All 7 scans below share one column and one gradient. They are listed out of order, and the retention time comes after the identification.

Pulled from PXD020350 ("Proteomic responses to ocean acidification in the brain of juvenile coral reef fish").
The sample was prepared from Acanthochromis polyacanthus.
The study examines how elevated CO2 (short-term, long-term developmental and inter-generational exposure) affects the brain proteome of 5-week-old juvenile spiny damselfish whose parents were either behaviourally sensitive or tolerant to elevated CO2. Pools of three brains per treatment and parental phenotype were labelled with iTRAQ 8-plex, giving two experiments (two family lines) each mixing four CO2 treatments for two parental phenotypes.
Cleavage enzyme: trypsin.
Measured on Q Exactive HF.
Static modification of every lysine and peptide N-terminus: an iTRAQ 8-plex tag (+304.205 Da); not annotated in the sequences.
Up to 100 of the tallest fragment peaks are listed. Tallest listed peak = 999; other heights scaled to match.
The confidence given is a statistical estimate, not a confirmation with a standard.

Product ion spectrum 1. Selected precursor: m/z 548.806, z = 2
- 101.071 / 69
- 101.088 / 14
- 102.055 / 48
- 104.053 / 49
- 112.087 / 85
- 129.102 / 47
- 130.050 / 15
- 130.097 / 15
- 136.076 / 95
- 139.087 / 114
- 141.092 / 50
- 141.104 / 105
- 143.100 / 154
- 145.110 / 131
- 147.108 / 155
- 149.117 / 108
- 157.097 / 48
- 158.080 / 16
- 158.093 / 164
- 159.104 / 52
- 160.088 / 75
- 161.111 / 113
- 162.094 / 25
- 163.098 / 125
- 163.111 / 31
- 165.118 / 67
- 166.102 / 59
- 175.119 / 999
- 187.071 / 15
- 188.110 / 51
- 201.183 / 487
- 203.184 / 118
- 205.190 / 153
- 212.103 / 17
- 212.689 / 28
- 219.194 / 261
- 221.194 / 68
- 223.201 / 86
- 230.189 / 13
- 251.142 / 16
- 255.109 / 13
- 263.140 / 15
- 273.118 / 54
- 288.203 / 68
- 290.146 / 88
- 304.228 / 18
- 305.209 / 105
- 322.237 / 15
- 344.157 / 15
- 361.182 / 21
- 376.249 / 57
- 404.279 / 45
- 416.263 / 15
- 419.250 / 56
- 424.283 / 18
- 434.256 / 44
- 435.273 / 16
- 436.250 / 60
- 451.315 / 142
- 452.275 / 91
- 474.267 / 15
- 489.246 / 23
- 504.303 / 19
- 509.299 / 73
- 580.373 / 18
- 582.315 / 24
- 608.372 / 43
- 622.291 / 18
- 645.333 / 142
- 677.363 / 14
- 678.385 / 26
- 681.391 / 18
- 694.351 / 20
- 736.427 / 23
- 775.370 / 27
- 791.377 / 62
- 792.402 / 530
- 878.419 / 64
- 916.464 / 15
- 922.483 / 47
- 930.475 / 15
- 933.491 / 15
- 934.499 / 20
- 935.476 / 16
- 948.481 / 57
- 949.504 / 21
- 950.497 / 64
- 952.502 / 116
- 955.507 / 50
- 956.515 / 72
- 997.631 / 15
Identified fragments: {"y(1)": 175.12, "y(2)": 290.15, "y(3)": 361.18, "y(4)": 489.25, "y(6)": 645.33, "b(1)": 452.28, "b(2)": 509.30, "b(3)": 608.37, "b(4)": 736.43, "b(6)": 922.48, "y(1)-NH3": 158.09, "y(2)-NH3": 273.12, "y(3)-NH3": 344.16, "a(1)": 424.28, "a(3)": 580.37, "Imm-Q": 101.07, "Imm-R-NH3": 112.09}
Candidate: FGVQADR 99%
Elution time: 14.4 minutes

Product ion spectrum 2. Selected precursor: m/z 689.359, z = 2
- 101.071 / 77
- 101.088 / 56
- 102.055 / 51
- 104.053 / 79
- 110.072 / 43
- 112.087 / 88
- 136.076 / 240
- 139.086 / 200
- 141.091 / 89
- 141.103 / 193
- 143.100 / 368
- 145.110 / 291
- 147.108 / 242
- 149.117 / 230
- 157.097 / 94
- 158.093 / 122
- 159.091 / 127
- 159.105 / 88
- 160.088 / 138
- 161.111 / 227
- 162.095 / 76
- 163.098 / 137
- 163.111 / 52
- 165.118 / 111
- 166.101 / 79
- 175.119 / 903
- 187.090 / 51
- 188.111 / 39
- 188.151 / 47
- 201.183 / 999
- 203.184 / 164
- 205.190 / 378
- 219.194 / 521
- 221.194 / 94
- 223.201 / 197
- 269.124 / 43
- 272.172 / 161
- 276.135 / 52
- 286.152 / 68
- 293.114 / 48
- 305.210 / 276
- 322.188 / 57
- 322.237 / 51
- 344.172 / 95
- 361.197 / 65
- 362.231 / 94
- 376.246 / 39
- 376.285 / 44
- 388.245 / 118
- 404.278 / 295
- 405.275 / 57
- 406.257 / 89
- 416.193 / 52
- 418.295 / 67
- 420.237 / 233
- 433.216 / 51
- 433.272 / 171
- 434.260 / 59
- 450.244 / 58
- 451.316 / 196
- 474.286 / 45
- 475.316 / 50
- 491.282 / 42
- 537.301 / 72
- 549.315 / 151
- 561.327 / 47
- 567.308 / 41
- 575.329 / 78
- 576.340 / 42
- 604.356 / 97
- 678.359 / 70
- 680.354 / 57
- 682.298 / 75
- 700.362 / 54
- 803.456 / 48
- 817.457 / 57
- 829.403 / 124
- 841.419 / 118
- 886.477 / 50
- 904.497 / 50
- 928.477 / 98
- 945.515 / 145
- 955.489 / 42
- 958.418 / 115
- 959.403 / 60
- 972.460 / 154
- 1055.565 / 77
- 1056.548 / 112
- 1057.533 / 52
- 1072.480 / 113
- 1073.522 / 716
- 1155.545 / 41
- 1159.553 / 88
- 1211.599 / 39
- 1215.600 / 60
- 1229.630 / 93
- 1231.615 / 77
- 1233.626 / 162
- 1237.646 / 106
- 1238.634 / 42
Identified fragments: {"y(1)": 175.12, "y(3)": 450.24, "y(4)": 549.32, "y(5)": 678.36, "y(6)": 841.42, "y(7)": 972.46, "b(1)": 406.26, "b(2)": 537.30, "b(3)": 700.36, "b(4)": 829.40, "b(5)": 928.48, "y(1)-NH3": 158.09, "y(2)-NH3": 286.15, "y(3)-NH3": 433.22, "b(6)-H2O": 1057.53, "prec-H2O 2+": 680.35, "Imm-Q": 101.07, "Imm-E": 102.06, "Imm-M": 104.05, "Imm-R-NH3": 112.09, "Imm-Y": 136.08, "cleaved tag": 305.21}
Candidate: TMYEVFQR 99%
Likely also present: QQEITLWR (2+, m/z 689.40): y(2) 361.20, y(3) 474.29, b(2) 561.33, y(4) 575.33, b(4) 803.46, y(6) 817.46, b(5) 904.50, y(7) 945.52
Elution time: 24.4 minutes

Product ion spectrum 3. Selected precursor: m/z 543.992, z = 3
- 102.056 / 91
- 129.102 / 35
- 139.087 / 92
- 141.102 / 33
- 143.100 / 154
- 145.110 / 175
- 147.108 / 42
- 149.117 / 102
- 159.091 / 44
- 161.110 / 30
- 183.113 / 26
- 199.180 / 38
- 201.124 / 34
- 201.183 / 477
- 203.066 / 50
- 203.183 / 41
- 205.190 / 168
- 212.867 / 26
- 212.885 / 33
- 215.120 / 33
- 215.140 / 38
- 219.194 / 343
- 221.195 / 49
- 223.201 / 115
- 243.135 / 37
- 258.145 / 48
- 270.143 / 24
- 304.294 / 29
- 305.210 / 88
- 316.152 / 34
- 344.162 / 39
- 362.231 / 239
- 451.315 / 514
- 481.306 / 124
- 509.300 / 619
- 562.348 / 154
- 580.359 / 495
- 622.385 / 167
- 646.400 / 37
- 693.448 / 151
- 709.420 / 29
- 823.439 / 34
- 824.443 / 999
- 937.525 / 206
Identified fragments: {"y(1)": 451.32, "y(2)": 580.36, "y(3)": 693.45, "b(1)": 362.23, "b(2)": 509.30, "b(3)": 622.39, "b(4)": 709.42, "b(5)": 824.44, "b(6)": 937.53, "y(2)-H2O": 562.35, "a(2)": 481.31, "internal LS-H2O": 183.11, "internal LS": 201.12, "internal SD": 203.07, "internal LE-CO": 215.14, "internal LE": 243.14, "Imm-E": 102.06, "cleaved tag": 305.21}
Candidate: GFLSDLLEK 99%
Elution time: 34.8 minutes

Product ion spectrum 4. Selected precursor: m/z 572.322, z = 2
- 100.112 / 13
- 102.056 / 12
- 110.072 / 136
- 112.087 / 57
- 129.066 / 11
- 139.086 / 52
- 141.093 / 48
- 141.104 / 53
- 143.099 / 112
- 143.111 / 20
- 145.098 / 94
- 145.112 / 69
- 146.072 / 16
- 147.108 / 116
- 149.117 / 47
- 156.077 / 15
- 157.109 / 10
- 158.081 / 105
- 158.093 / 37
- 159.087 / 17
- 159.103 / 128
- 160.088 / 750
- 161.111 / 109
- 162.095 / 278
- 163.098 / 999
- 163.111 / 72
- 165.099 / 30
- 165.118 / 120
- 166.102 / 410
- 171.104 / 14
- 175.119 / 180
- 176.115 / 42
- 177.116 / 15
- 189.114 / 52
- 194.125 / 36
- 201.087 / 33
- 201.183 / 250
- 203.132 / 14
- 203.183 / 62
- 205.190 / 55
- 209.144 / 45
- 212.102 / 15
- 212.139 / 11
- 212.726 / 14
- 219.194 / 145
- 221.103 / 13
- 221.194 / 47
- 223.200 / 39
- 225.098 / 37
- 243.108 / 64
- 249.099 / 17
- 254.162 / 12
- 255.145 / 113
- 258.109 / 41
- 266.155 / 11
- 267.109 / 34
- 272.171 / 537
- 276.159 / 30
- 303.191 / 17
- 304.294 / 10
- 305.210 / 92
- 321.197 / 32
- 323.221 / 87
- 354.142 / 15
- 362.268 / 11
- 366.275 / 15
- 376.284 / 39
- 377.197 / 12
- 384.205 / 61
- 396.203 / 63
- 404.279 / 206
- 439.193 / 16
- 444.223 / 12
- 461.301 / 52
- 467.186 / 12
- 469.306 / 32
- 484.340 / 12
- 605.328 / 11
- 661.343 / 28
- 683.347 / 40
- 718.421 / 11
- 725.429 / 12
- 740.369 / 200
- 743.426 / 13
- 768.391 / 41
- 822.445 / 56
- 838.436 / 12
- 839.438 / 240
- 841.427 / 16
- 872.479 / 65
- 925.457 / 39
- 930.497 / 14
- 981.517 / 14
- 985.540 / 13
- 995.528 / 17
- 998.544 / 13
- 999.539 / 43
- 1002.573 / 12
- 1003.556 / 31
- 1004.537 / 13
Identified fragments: {"y(1)": 175.12, "y(2)": 272.17, "y(6)": 683.35, "y(7)": 740.37, "b(1)": 404.28, "b(2)": 461.30, "b(5)": 743.43, "b(6)": 872.48, "y(1)-H2O": 157.11, "y(1)-NH3": 158.09, "y(2)-H2O": 254.16, "y(2)-NH3": 255.15, "b(5)-H2O": 725.43, "a(1)": 376.28, "Imm-E": 102.06, "Imm-R-NH3": 112.09, "cleaved tag": 305.21}
Candidate: VGPNAEPR 98%
Elution time: 9.6 minutes

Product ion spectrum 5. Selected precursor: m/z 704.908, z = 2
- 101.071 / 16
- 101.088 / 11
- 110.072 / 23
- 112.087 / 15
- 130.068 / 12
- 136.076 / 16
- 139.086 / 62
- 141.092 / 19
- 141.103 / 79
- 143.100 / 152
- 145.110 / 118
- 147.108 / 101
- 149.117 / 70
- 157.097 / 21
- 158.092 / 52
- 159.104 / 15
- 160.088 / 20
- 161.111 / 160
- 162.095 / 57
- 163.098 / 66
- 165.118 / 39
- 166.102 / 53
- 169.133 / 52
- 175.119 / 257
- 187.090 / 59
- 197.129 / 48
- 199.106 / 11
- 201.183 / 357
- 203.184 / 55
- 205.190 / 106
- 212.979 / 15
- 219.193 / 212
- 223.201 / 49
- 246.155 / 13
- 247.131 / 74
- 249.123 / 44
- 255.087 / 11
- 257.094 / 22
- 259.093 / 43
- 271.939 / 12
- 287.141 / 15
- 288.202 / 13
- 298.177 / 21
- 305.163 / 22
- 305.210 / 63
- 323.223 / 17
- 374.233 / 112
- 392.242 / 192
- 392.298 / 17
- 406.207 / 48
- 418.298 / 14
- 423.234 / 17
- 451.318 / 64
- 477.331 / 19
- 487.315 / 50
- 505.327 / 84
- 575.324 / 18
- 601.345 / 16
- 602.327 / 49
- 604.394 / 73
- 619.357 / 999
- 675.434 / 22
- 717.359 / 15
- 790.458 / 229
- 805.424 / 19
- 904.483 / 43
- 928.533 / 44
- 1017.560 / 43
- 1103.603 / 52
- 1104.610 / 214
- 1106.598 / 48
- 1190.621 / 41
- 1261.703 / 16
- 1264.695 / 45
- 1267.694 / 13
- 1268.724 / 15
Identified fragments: {"y(1)": 175.12, "y(3)": 423.23, "y(5)": 619.36, "y(7)": 805.42, "y(8)": 904.48, "y(9)": 1017.56, "b(1)": 392.24, "b(2)": 505.33, "b(3)": 604.39, "b(4)": 675.43, "b(5)": 790.46, "y(1)-NH3": 158.09, "y(2)-NH3": 305.16, "y(3)-NH3": 406.21, "y(5)-H2O": 601.35, "y(5)-NH3": 602.33, "y(6)-NH3": 717.36, "b(2)-H2O": 487.32, "a(2)": 477.33, "internal PV-CO": 169.13, "internal PV": 197.13, "internal TF": 249.12, "internal PVT": 298.18, "Imm-R-NH3": 112.09, "cleaved tag": 305.21}
Candidate: SIVADPVTFR 99%
Elution time: 25.5 minutes

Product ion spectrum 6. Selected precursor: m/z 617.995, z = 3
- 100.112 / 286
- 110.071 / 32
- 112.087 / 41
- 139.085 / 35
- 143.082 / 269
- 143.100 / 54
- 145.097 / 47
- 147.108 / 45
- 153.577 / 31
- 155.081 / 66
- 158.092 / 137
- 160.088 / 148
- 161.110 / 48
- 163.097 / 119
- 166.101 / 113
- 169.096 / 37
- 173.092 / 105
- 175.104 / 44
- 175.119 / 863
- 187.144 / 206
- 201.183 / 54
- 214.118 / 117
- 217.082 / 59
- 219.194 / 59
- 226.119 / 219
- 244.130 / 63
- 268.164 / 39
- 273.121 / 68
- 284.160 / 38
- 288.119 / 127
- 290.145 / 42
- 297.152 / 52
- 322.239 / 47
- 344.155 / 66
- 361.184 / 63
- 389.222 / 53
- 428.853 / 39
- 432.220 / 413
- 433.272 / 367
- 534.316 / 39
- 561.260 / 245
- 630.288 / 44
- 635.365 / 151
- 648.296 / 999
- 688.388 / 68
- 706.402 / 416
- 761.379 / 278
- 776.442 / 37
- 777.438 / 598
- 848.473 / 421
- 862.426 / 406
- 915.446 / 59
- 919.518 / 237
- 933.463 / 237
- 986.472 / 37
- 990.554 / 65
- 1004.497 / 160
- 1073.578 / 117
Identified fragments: {"y(1)": 175.12, "y(2)": 290.15, "y(3)": 361.18, "y(4)": 432.22, "y(5)": 561.26, "y(6)": 648.30, "y(7)": 761.38, "y(8)": 862.43, "y(9)": 933.46, "y(10)": 1004.50, "b(1)": 433.27, "b(2)": 534.32, "b(3)": 635.37, "b(4)": 706.40, "b(5)": 777.44, "b(6)": 848.47, "b(7)": 919.52, "b(8)": 990.55, "y(1)-NH3": 158.09, "y(2)-NH3": 273.12, "y(3)-NH3": 344.16, "y(6)-H2O": 630.29, "y(9)-H2O": 915.45, "b(4)-H2O": 688.39, "b(9)-H2O": 1073.58, "internal AA": 143.08, "internal TA-CO": 145.10, "internal TA-H2O": 155.08, "internal TA": 173.09, "internal AAA": 214.12, "internal SE": 217.08, "internal TAA-H2O": 226.12, "internal TAA": 244.13, "internal SEA": 288.12, "Imm-R-NH3": 112.09}
Candidate: QTTAAAAATLSEAADR 99%
Elution time: 22.1 minutes

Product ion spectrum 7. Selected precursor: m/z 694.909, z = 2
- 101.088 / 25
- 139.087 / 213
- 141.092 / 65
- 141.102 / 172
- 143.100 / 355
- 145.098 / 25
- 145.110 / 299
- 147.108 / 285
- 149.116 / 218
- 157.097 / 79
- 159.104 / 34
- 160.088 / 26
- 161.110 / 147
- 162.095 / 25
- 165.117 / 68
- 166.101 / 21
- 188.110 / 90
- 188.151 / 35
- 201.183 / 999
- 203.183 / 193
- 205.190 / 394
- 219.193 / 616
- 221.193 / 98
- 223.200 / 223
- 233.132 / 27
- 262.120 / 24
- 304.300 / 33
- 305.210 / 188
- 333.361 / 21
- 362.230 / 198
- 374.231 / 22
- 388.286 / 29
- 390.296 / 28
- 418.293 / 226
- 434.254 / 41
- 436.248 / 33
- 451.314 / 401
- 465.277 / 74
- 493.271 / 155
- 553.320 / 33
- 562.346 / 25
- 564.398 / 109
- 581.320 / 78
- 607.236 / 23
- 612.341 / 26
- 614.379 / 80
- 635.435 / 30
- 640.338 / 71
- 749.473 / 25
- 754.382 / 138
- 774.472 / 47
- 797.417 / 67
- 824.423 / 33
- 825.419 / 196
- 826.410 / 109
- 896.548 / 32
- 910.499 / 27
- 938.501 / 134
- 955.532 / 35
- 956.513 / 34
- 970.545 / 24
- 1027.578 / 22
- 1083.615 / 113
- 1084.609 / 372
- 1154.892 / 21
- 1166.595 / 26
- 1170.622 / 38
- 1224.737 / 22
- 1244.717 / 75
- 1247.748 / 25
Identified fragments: {"y(1)": 451.31, "y(2)": 564.40, "y(3)": 635.44, "y(4)": 749.47, "y(5)": 896.55, "y(6)": 1027.58, "b(1)": 362.23, "b(2)": 493.27, "b(3)": 640.34, "b(4)": 754.38, "b(5)": 825.42, "b(6)": 938.50, "a(2)": 465.28, "a(3)": 612.34, "a(5)": 797.42, "a(6)": 910.50, "cleaved tag": 305.21}
Candidate: GMFNALK 99%
Elution time: 23.3 minutes